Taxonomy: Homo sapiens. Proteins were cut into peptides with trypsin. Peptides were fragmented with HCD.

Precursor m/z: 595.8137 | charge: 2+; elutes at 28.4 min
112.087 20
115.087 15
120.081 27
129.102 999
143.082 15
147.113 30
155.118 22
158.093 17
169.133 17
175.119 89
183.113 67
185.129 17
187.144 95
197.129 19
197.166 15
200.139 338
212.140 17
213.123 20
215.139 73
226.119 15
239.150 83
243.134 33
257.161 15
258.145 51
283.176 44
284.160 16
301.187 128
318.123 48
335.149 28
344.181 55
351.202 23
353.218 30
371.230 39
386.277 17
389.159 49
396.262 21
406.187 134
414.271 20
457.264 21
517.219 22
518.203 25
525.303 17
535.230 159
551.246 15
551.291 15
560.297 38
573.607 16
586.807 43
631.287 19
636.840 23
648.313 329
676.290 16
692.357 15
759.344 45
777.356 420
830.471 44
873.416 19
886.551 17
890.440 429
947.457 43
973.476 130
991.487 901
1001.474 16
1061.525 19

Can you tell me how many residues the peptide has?
10 residues.

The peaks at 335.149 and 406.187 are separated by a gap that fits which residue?
Between the peaks lies a gap of 71.038, matching alanine (A), for which the residue mass is 71.037.

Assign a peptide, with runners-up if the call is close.
AKTLEIEAC[Carbamidomethyl]R (0.99)

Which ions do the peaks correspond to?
{"175.119": "y1", "335.149": "y2", "406.187": "y3", "535.230": "y4", "648.313": "y5", "777.356": "y6", "890.440": "y7", "991.487": "y8", "560.297": "y9++", "200.139": "b2", "301.187": "b3", "414.271": "b4", "158.093": "y1-NH3", "318.123": "y2-NH3", "389.159": "y3-NH3", "517.219": "y4-H2O", "518.203": "y4-NH3", "631.287": "y5-NH3", "759.344": "y6-H2O", "873.416": "y7-NH3", "973.476": "y8-H2O", "551.291": "y9-H2O++", "183.113": "b2-NH3", "283.176": "b3-H2O", "284.160": "b3-NH3", "396.262": "b4-H2O", "525.303": "b5-H2O", "386.277": "a4", "586.807": "p-H2O++", "187.144": "int(TL-CO)", "197.129": "int(TL-H2O)", "215.139": "int(TL)", "243.134": "int(LE)", "344.181": "int(TLE)", "457.264": "int(TLEI)", "112.087": "imm. R-NH3"}

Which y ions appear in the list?
y1, y2, y3, y4, y5, y6, y7, y8 and y9.

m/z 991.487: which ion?
The peak at m/z 991.487 is the ion y8, which here means the last 8 residues (TLEIEACR), charge 1+.

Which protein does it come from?
Neurofilament light polypeptide (NEFL, P07196), residues 314 to 323.